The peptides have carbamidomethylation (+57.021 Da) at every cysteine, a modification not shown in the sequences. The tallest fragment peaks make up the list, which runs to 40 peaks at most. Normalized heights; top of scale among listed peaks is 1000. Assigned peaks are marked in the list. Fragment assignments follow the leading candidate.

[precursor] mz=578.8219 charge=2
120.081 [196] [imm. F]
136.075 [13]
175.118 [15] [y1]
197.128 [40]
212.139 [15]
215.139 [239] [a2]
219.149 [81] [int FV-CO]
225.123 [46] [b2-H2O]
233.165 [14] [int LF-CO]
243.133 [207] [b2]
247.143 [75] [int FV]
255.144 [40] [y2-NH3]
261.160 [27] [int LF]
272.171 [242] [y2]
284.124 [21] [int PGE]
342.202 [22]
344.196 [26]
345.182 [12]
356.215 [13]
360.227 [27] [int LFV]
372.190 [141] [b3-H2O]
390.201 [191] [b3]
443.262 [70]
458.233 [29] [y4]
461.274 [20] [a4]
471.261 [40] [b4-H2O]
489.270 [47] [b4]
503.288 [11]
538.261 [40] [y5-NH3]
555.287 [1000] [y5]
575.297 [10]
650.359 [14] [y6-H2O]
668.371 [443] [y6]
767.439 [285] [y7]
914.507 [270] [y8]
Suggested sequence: ELFVLPGEPR - high
Modified residues: none
Precursor mass error: +0.4 ppm
Bond coverage: 7 of 9
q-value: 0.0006

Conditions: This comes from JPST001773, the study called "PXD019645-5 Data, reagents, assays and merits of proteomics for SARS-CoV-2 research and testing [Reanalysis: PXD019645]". Proteolysis was carried out with trypsin. What were the spectra measured on? Orbitrap Fusion Lumos.